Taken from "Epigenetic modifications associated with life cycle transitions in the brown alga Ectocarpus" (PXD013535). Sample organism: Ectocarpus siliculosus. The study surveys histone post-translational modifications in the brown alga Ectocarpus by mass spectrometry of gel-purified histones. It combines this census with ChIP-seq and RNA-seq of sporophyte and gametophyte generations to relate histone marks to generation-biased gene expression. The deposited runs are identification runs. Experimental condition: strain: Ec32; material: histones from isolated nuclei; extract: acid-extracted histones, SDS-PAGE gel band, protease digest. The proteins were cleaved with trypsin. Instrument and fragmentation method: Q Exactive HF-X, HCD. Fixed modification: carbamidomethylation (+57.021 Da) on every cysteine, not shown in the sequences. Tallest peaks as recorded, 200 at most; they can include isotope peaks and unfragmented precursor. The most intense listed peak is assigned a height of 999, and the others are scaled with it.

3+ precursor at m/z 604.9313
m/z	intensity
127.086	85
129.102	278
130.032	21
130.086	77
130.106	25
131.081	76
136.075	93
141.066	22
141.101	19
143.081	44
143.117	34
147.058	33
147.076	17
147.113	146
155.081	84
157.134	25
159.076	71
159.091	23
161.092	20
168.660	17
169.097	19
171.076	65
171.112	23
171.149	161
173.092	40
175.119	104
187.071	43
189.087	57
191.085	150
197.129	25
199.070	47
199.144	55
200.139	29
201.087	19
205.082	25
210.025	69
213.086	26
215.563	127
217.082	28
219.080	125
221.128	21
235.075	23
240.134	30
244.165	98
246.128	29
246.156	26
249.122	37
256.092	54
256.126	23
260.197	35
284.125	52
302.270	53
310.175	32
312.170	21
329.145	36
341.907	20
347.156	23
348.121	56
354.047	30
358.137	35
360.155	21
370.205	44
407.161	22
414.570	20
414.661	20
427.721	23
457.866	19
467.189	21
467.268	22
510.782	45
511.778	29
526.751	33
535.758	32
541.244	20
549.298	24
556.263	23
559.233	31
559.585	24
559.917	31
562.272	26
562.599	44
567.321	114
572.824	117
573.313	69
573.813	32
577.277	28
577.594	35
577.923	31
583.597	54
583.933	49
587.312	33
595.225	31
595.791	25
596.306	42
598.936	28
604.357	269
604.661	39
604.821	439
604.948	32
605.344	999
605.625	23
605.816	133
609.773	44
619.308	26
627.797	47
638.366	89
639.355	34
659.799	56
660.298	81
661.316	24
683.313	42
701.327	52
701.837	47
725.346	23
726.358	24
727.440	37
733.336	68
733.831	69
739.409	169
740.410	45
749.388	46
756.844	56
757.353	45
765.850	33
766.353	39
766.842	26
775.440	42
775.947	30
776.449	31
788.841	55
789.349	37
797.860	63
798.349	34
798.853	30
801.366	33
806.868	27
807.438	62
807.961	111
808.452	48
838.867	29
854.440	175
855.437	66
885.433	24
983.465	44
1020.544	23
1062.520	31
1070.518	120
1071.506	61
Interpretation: M(ox)AEFTM(ox)SEDTATRYK
Chance of being right: 0.99
Formula: C75H117N19O29S2
Theoretical neutral mass: 1811.7706 Da
Error: +0.8 ppm
Share of listed intensity explained: 31%
Bonds covered: 11 of 14
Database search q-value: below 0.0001
Protein: transketolase (Esi_0002_0327, D7FQF5)
Residues: 258-272
Taxon: Ectocarpus siliculosus
Precursor neutral mass: 1811.772 Da
Fragment ions: [(147.11, "y1 +K"), (310.18, "y2 +Y"), (567.32, "y4 +TR"), (638.37, "y5 +A"), (739.41, "y6 +T"), (370.21, "y6++"), (854.44, "y7 +D"), (427.72, "y7++"), (983.47, "y8 +E"), (1070.52, "y9 +S"), (535.76, "y9++"), (659.80, "y11++ +TM(ox)"), (733.34, "y12++ +F"), (797.86, "y13++ +E"), (219.08, "b2 +M(ox)A"), (348.12, "b3 +E"), (129.10, "y1-H2O"), (130.09, "y1-NH3"), (147.08, "y2-NH3++"), (526.75, "y9-H2O++"), (627.80, "y11-CH4SO++"), (788.84, "y13-H2O++"), (155.08, "b2-CH4SO"), (284.13, "b3-CH4SO"), (191.09, "a2"), (583.60, "precursor-CH4SO+++"), (598.94, "precursor-H2O+++"), (136.08, "Imm-Y"), (130.11, "y1-H2O iso1"), (583.93, "precursor-CH4SO+++ iso1"), (660.30, "y11++ iso1"), (733.83, "y12++ iso1"), (740.41, "y6 iso1"), (789.35, "y13-H2O++ iso1"), (855.44, "y7 iso1")]